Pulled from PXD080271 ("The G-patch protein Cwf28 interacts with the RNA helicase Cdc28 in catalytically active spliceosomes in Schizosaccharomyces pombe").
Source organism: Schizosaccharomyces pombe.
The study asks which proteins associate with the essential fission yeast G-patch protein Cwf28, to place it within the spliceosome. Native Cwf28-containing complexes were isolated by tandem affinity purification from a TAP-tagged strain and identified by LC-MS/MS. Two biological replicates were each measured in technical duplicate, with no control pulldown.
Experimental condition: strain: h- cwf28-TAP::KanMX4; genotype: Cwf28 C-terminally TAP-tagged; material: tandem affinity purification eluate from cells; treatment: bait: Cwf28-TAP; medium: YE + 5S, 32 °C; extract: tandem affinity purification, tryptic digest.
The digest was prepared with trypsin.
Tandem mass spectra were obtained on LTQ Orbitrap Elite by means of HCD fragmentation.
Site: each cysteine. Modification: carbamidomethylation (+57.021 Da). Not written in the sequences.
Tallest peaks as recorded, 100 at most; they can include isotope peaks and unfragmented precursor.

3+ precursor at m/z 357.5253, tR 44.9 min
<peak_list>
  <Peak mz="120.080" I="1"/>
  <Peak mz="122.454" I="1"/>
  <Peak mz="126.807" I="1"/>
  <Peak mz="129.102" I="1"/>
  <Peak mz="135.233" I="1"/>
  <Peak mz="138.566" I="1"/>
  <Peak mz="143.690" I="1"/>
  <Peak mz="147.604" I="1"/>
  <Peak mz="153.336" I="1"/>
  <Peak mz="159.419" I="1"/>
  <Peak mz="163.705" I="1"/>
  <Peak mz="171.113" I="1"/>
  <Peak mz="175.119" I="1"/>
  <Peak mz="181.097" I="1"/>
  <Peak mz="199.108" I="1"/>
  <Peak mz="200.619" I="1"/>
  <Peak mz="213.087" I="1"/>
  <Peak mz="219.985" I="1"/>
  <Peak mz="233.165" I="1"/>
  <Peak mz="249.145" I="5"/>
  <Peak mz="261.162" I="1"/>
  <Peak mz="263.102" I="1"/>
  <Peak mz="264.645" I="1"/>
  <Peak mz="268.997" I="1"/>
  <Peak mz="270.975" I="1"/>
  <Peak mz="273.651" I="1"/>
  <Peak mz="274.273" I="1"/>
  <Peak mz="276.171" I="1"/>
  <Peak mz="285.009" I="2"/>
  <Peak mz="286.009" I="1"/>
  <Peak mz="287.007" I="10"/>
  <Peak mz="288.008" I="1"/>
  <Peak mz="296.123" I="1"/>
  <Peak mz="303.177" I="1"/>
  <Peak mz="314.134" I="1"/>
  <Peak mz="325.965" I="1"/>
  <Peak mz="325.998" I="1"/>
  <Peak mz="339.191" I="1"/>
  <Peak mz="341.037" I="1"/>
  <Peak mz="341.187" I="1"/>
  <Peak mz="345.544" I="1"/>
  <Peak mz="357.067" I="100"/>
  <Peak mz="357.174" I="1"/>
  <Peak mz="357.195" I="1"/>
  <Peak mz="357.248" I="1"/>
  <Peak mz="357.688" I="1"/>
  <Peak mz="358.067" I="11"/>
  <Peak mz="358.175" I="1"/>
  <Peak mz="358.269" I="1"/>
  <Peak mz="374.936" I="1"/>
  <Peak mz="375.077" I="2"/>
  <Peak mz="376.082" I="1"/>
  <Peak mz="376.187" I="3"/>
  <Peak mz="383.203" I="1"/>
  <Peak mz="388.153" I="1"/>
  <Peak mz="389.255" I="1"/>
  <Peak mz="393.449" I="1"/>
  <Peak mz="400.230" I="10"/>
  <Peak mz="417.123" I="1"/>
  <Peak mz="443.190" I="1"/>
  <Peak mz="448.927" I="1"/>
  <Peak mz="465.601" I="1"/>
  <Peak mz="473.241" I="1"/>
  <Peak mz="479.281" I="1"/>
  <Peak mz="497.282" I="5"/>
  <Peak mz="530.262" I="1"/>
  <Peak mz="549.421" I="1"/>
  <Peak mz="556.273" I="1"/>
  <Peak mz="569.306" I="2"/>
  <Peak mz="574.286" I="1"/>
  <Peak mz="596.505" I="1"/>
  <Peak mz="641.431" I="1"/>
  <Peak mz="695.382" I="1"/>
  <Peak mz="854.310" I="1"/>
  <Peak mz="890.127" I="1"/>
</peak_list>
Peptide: IFDPTPPGAR (99%)
Modifications: none; Elemental formula: C49H75N13O14; Error: -1.5 ppm; Backbone bonds with an ion: 7 of 9; From protein: Pre-mRNA-splicing factor ATP-dependent RNA helicase-like protein cdc28 (cdc28, Q10752); Neutral mass: 1069.554 Da
Ions assigned: immonium F (120.080); internal PT-CO (171.113); y1 (175.119); internal PT-H2O (181.097); internal PT (199.108); y4++ (200.619); internal DP (213.087); a2 (233.165); y5++ (249.145); b2 (261.162); internal FD (263.102); internal DPT-H2O (296.123); y3 (303.177); internal DPT (314.134); y7-H2O++ (339.191); b3 (376.187); y4-NH3 (383.203); y4 (400.230); b4 (473.241); y5 (497.282); b5-H2O (556.273); b5 (574.286); y7 (695.382)